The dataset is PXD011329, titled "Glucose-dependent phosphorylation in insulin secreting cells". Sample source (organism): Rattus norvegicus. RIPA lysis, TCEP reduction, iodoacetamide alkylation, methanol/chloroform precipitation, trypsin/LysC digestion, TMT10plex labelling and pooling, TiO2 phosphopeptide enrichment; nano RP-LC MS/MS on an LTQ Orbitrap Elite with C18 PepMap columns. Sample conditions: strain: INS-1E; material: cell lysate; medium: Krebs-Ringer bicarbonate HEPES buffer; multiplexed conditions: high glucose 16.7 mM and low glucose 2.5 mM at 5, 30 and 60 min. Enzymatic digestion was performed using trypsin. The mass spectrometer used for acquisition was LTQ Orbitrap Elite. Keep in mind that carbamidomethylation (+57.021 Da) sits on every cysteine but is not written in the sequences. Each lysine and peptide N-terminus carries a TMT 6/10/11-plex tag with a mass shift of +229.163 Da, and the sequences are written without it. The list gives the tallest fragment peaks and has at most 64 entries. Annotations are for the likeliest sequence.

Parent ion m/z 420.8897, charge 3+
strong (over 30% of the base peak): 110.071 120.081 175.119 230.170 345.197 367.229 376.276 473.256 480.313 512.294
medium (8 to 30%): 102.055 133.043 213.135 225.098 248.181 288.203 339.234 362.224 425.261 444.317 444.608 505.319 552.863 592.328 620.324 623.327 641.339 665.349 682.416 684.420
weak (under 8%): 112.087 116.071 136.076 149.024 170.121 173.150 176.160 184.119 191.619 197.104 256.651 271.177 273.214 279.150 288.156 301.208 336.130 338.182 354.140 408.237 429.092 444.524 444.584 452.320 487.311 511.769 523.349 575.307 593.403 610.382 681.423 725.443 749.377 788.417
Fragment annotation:
- imm. E, 102.055
- imm. H, 110.071
- imm. R-NH3, 112.087
- imm. F, 120.081
- y1, 175.119
- internal-SH-CO, 197.104
- y3++, 213.135
- internal-SH, 225.098
- tag ion, 230.170
- y4++, 256.651
- y2-NH3, 271.177
- y2, 288.203
- internal-ESH-H2O, 336.130
- internal-SHL, 338.182
- b1, 345.197
- internal-ESH, 354.140
- y3-NH3, 408.237
- y3, 425.261
- b2, 473.256
- y4, 512.294
- a3, 592.328
- b3, 620.324
- y5-H2O, 623.327
- y5, 641.339
Shortlist:
* DQFESHLR - 99%
Theoretical neutral mass: 1259.6461 Da; Precursor error: +0.9 ppm; From protein: Acid ceramidase (Asah1, Q6P7S1); Taxon: Rattus norvegicus; Neutral mass: 1259.647 Da; Order taken from the database: none